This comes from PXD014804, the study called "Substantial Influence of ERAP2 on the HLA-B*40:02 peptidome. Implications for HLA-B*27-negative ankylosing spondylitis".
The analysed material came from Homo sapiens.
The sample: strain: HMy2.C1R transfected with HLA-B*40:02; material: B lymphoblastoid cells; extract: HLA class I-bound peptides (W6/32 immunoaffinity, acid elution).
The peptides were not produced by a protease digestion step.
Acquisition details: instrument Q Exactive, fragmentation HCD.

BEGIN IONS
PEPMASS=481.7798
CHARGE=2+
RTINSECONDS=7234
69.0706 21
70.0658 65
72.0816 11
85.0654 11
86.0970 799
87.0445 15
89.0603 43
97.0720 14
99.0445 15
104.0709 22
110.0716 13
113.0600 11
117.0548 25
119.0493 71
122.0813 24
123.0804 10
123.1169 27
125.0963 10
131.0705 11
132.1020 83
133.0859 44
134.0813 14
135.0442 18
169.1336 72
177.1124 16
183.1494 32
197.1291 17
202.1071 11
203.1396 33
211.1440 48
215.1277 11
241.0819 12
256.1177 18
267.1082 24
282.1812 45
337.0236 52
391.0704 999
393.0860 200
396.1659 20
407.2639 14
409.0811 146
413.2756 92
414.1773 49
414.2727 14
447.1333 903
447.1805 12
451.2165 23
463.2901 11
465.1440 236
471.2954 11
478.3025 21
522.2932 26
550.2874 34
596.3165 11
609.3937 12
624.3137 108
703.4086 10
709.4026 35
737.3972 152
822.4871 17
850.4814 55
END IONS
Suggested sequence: (pyro)-QELPVPLAL
Match confidence: very high
Modified residues: cyclisation to pyroglutamate on the N-terminus | Precursor error: -3.5 ppm | Explained intensity: 26% | Backbone bonds with an ion: 6 of 8 | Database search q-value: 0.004 | Source protein: Nucleotide-binding oligomerization domain-containing protein 2 (NOD2, Q9HC29) | Protein positions: 204-212 | Organism: Homo sapiens | Measured neutral mass: 961.545 Da
Explained peaks: Imm-P at 70.07, Imm-V at 72.08, Imm-L/I at 86.10, y1 at 132.10, y2 at 203.14, b2 at 241.08, internal-PLA at 282.18, internal-LPVP at 407.26, y4 at 413.28, b4 at 451.22, internal-PVPLA at 478.30, a5 at 522.29, b5 at 550.29, y6 at 609.39